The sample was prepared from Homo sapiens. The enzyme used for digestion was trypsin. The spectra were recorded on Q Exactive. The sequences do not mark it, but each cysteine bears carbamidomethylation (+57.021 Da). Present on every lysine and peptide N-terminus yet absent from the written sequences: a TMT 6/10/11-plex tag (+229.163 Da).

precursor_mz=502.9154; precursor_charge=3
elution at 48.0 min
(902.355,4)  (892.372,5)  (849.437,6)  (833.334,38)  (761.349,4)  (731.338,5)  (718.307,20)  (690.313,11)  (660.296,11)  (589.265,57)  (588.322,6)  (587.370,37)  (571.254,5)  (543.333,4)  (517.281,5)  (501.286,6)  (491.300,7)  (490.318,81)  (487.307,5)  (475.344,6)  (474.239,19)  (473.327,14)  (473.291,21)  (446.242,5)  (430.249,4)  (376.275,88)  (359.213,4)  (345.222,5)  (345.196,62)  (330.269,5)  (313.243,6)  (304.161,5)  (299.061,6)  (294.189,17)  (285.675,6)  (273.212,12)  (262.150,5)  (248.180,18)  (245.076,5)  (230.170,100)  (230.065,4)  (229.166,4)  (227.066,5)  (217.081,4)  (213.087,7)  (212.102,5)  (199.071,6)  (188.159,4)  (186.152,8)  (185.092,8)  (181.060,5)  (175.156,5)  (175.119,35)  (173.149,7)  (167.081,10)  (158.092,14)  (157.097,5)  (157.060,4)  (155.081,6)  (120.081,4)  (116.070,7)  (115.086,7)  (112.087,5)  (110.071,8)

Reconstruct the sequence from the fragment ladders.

Precursor m/z 502.9154 at 3+ works out to 1505.724 Da neutral mass.

y series from the C-terminal end, starting value H2O + H+ (19.018):
y1 376.275: +357.257 = K(+229.16)
y2 490.318: +114.043 = N
y3 587.370: +97.052 = P
What is left from the last y ion to MH+: 919.36 = a stretch that the mass alone does not identify

b ladder, starting at 1.007 for a proton, read from the N-terminus:
b1 345.196: +344.189 = a gap consistent with D, after taking off the terminal +229.16
b2 474.239: +129.043 = E
b3 589.265: +115.026 = D
b4 718.307: +129.042 = E
b5 833.334: +115.027 = D

Across the two ladders, b 833.334 to the complement of y 587.370: 87.03 = S

Together the steps give [344.189 Da]EDEDSPNK, with each open stretch written as its mass.

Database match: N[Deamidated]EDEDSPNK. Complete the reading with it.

344.189: [TMT6plex]-N[Deamidated], 344.190 by calculation
The peptide's calculated mass is 1505.725 Da.

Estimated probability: 99%
Explained peaks: 376.275: y(1), 490.318: y(2), 587.370: y(3), 294.189: y(3)(2+), 345.196: b(1), 474.239: b(2), 589.265: b(3), 718.307: b(4), 833.334: b(5), 473.291: y(2)-17, 285.675: y(3)-17(2+), 571.254: b(3)-18, 902.355: b(6)-18, 446.242: a(2), 690.313: a(4), 157.097: internal SP-28, 167.081: internal SP-18, 185.092: internal SP, 212.102: internal PN, 217.081: internal ED-28, 227.066: internal ED-18, 245.076: internal ED, 230.170: cleaved tag